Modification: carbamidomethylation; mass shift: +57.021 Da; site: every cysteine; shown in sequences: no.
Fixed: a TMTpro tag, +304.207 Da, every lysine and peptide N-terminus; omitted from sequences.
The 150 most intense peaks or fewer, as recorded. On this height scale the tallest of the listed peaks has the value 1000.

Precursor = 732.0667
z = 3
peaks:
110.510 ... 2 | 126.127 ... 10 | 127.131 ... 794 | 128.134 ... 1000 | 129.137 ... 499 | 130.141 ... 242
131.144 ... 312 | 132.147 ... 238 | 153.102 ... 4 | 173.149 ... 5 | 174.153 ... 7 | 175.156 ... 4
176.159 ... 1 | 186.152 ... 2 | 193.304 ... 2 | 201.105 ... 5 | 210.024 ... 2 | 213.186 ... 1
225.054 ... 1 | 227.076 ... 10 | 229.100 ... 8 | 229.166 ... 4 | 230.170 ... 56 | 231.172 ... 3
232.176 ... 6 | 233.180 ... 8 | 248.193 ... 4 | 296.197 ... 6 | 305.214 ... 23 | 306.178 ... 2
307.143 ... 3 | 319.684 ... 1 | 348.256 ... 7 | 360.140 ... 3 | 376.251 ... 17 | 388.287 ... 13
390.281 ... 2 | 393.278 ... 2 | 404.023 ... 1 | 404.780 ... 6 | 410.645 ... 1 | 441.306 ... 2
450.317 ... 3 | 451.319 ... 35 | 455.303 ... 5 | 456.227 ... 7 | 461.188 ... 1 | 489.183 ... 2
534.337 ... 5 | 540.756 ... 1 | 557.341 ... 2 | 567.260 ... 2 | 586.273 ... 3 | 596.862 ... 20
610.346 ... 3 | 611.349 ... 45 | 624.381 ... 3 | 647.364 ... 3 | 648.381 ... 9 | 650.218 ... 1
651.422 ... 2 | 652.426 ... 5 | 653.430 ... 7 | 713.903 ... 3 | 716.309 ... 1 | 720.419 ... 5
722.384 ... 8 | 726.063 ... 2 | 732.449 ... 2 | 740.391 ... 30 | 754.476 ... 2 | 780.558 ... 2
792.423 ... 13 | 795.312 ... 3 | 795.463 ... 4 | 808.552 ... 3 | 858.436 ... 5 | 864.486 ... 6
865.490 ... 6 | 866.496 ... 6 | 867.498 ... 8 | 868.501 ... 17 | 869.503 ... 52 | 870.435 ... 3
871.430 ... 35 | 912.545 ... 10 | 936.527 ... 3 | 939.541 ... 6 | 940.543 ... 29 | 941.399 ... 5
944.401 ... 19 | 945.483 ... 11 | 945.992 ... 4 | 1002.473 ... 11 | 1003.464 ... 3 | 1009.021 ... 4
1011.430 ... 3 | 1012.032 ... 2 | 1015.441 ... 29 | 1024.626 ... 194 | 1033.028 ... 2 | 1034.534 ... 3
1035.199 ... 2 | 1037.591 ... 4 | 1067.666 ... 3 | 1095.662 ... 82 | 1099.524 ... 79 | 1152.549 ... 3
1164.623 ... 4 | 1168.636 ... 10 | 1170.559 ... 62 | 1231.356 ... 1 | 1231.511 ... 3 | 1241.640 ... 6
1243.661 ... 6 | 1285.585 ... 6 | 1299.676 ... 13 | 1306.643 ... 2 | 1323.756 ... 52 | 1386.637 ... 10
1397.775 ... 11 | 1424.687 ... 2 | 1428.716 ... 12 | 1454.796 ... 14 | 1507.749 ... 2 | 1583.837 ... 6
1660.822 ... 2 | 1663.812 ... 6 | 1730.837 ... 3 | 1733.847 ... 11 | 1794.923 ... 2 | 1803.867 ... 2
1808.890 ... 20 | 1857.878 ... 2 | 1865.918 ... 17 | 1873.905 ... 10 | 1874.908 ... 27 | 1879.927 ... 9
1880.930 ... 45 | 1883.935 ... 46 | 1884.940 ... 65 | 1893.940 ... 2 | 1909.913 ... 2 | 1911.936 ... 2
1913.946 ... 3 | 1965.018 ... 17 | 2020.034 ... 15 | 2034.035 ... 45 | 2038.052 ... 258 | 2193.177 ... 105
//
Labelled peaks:
tag reporter: 126.127
tag reporter: 127.131
tag reporter: 128.134
tag reporter: 129.137
tag reporter: 130.141
tag reporter: 131.144
tag reporter: 132.147
whole tag: 305.214
y2^2+: 306.178
a1: 348.256
internal PMM: 360.140
b1: 376.251
b2^2+: 404.780
y1: 451.319
b3^2+: 455.303
internal PMME: 489.183
b6^2+: 596.862
y2: 611.349
internal KTDA: 720.419
y3-18: 722.384
parent-18^3+: 726.063
y3: 740.391
a2: 780.558
b9^2+: 792.423
b2: 808.552
y4: 871.430
y5: 1002.473
b4: 1024.626
a5: 1067.666
b5: 1095.662
y6: 1099.524
y7-18: 1152.549
y7: 1170.559
y8: 1285.585
b7: 1323.756
y9: 1386.637
b8: 1454.796
b9: 1583.837
Proposed peptide: AKTDAPMMECK (confidence 99%)
Modifications: only the fixed ones
Chemical formula: C75[13C]21H163N17[15N]6O27S3
Precursor mass error: +0.2 ppm
Cleavages seen: 10 of 10
Measured neutral mass: 2193.178 Da
Residues the ladder does not order: none

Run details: Peptides were produced with trypsin as the protease. Tandem mass spectra were obtained on Orbitrap Exploris 480. Note that fragments of known charge are reported as if singly charged.